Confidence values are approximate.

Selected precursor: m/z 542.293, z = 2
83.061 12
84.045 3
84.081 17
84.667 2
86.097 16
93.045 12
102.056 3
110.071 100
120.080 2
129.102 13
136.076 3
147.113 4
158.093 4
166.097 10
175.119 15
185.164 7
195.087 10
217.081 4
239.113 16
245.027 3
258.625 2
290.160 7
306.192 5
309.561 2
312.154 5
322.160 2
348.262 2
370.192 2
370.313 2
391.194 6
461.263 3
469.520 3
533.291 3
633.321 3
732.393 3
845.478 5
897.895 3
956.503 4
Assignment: HTLVIESER
Est. probability: 0.99
PTMs: none; Elemental formula: C46H78N14O16; Monoisotopic mass: 1082.5720 Da; Share of listed intensity explained: 57%; Cleavages seen: 5 of 8; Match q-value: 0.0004
Assigned peaks:
84.045: E-H2O immonium
86.097: L/I immonium
102.056: E immonium
110.071: H immonium
158.093: y1-NH3
175.119: y1
217.081: internal ES
239.113: b2
391.194: y3
533.291: precursor-H2O^2
633.321: y5
732.393: y6
845.478: y7

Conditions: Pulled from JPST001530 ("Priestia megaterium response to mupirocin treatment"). Derived from Priestia megaterium NBRC 15308 = ATCC 14581. The sample: strain: NBRC 15308 (ATCC 14581). Proteins were subjected to digestion with trypsin. Measurements were performed with Q Exactive as the instrument.